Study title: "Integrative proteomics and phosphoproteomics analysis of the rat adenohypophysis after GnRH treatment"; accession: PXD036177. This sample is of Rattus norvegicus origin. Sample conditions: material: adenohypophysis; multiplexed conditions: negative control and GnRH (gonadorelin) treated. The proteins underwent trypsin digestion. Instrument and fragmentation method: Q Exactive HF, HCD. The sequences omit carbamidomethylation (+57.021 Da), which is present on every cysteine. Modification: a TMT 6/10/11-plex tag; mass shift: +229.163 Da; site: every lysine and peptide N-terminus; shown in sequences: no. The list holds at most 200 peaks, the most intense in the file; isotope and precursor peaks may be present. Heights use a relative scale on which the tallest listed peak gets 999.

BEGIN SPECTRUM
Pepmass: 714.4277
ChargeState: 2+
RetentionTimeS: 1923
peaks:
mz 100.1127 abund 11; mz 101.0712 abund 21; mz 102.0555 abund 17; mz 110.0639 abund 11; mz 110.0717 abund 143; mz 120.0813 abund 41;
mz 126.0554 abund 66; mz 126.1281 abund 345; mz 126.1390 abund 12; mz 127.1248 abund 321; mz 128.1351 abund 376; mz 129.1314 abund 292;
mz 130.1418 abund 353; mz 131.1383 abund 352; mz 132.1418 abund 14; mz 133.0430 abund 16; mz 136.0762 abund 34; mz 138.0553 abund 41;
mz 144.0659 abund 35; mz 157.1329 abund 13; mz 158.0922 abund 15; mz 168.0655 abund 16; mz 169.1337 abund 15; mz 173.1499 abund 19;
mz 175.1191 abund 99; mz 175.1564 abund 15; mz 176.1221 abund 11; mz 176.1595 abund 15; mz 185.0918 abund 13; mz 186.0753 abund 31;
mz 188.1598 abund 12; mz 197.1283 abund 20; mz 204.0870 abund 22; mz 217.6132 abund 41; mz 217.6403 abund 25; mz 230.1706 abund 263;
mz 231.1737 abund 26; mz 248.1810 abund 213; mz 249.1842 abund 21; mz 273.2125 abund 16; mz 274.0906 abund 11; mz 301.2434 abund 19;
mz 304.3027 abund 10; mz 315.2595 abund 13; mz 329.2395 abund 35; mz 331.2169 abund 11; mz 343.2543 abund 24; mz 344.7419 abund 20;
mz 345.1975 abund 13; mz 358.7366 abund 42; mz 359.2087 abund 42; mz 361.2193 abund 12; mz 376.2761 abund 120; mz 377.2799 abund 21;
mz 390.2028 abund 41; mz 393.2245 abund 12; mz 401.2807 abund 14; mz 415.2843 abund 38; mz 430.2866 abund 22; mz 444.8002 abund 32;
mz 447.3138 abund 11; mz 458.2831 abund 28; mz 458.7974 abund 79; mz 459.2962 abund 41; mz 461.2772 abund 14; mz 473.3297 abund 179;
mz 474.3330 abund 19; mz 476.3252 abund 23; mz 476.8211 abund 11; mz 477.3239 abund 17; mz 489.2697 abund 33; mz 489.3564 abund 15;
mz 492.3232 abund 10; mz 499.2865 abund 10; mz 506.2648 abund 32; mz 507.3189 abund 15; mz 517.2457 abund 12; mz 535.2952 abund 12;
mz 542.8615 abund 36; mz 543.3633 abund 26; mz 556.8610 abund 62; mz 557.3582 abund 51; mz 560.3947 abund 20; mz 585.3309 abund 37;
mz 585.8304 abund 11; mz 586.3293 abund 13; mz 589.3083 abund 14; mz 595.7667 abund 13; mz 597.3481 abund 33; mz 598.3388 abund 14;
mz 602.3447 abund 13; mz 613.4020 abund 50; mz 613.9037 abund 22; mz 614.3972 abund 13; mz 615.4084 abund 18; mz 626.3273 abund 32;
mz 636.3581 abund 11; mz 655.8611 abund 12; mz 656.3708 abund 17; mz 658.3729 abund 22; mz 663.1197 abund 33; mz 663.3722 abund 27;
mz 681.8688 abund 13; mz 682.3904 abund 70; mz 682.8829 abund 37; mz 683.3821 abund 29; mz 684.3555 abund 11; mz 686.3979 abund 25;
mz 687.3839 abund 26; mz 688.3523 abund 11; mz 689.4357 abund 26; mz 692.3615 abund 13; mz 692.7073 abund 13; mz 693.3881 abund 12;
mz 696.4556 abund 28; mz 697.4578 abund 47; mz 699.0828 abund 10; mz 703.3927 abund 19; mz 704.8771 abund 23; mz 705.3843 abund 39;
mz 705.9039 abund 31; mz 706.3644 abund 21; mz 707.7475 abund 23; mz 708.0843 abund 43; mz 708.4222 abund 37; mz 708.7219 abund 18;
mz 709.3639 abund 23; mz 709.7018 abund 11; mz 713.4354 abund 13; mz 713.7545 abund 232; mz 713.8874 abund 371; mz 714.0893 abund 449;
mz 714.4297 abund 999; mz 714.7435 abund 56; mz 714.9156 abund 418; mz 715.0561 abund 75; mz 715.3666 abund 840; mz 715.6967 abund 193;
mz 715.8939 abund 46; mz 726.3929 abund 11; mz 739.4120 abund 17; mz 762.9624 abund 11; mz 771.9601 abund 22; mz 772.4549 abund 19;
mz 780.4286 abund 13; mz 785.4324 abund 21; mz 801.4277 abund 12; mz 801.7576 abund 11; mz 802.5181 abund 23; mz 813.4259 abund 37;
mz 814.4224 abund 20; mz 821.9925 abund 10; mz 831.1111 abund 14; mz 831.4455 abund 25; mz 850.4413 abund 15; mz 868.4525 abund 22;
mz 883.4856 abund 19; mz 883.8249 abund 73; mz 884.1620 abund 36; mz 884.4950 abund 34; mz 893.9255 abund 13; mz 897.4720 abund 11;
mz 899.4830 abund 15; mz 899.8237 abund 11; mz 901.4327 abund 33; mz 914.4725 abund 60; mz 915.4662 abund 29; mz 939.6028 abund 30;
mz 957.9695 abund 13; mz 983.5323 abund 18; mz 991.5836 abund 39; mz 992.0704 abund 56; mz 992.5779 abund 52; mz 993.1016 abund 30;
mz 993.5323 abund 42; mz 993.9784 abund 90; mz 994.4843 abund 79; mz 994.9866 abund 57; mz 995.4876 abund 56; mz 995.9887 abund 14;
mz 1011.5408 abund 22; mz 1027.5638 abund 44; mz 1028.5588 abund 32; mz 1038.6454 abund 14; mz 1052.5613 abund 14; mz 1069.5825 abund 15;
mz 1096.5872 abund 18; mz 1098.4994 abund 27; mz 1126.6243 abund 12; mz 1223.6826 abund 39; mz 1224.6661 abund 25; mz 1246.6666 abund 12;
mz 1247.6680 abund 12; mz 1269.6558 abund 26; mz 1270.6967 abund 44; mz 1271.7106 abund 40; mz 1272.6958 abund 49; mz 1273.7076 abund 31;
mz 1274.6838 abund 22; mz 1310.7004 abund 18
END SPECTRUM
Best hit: CVHLEALK 0.90
Chemical formula: C58[13C]8H112N14[15N]2O16S
Theoretical neutral mass: 1426.8372 Da
Matched intensity: 36%
Backbone bonds with an ion: 7 of 7
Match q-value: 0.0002
Taxon: Rattus norvegicus
Precursor neutral mass: 1426.841 Da
Matched peaks: 102.06 = imm(E), 110.07 = imm(H), 126.13 = reporter, 127.12 = reporter, 128.14 = reporter, 129.13 = reporter, 130.14 = reporter, 131.14 = reporter, 132.14 = reporter iso1, 133.04 = imm(C(cam)), 230.17 = intact tag, 231.17 = intact tag iso1, 376.28 = y(1), 377.28 = y(1) iso1, 390.20 = b(1), 461.28 = a(2), 489.27 = b(2), 489.36 = y(2), 560.39 = y(3), 598.34 = a(3), 626.33 = b(3), 689.44 = y(4), 705.90 = precursor-NH3²⁺, 714.43 = precursor²⁺, 739.41 = b(4), 802.52 = y(5), 850.44 = b(5)-H2O, 868.45 = b(5), 1038.65 = y(7), 1052.56 = b(7)